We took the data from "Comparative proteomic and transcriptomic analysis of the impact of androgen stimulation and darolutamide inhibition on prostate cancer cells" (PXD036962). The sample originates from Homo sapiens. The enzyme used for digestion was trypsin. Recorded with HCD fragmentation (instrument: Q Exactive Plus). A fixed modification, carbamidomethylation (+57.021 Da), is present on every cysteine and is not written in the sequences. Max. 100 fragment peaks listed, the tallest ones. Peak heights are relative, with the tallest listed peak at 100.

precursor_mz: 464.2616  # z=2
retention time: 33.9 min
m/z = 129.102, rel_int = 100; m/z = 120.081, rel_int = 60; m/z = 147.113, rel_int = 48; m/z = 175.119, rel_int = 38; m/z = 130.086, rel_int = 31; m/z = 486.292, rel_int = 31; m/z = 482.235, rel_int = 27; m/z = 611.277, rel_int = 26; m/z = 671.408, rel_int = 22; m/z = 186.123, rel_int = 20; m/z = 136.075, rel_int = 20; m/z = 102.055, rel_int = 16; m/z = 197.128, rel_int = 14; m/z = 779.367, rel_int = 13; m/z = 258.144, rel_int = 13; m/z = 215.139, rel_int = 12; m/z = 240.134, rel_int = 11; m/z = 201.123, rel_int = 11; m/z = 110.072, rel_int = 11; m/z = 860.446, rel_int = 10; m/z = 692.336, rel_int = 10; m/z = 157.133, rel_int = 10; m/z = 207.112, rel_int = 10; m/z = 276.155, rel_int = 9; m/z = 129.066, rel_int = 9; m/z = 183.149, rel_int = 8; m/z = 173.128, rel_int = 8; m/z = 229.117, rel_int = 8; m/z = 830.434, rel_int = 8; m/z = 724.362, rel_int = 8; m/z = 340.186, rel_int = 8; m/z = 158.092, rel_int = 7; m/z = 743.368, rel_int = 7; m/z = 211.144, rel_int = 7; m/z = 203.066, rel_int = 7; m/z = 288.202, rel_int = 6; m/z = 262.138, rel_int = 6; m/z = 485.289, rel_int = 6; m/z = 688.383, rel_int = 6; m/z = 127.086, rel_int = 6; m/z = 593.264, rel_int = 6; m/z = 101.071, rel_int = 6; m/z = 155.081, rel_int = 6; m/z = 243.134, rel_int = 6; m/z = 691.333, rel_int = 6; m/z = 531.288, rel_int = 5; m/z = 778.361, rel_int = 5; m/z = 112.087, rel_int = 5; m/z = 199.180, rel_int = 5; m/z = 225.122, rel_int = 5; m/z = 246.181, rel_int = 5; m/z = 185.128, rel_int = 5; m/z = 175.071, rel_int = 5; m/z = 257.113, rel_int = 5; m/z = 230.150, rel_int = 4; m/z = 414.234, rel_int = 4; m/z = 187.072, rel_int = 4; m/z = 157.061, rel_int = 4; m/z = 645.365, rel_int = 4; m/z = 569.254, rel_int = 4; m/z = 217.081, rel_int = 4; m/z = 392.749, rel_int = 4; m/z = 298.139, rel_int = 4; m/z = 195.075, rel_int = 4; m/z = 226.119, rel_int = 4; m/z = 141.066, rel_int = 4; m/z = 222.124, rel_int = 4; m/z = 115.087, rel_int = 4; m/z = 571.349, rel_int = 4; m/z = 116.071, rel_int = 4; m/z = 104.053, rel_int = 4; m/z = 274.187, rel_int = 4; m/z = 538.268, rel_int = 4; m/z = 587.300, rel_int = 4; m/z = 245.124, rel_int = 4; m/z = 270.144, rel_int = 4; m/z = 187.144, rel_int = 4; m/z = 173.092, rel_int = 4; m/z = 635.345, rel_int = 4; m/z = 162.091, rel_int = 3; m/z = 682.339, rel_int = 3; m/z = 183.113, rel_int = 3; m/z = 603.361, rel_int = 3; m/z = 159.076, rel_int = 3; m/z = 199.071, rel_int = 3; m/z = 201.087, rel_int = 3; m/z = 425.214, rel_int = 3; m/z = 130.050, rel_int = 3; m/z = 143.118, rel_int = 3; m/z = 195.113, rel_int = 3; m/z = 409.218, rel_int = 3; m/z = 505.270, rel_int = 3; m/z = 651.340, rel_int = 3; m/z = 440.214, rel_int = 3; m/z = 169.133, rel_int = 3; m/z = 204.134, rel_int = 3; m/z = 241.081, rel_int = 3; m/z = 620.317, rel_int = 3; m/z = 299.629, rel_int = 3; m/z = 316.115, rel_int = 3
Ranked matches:
1. (-17.03)-QKAEELVK | fair
2. SEKPPLEK | speculative
Ion assignments (best match): 147.113 -> y1; 246.181 -> y2; 688.383 -> y6; 240.134 -> b2; 440.214 -> b4; 569.254 -> b5; 682.339 -> b6; 129.102 -> y1-H2O; 130.086 -> y1-NH3; 222.124 -> b2-H2O; 101.071 -> immonium Q; 102.055 -> immonium E